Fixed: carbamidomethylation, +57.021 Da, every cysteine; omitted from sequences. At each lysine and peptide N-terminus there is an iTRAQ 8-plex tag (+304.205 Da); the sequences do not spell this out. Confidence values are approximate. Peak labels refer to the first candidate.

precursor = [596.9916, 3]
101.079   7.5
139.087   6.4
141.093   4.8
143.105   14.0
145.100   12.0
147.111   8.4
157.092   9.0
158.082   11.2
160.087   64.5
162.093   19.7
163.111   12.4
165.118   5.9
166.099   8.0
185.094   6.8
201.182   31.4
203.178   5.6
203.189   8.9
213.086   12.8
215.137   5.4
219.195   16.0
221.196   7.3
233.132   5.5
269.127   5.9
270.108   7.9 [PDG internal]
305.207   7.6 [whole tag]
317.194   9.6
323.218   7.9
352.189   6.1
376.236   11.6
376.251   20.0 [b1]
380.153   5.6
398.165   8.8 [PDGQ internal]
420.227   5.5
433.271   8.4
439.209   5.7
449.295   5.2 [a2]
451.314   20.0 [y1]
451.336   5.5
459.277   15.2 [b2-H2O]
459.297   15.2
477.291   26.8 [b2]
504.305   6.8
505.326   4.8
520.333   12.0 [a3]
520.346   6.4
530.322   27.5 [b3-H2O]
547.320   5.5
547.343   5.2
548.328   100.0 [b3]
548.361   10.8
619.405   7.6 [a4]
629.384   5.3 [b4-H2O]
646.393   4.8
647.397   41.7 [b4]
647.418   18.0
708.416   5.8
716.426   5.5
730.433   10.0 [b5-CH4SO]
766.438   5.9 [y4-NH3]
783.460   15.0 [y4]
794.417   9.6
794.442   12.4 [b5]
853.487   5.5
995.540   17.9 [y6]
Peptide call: ATAVM(ox)PDGQFK
Conf.: 99%
PTMs: oxidation on M5; Precursor mass error: -9.6 ppm; Cleavages seen: 7 of 10; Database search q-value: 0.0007; Neutral mass: 1787.953 Da

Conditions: Organism(s): Mus musculus. Digestion enzyme: trypsin. For these measurements the instrument was TripleTOF 5600.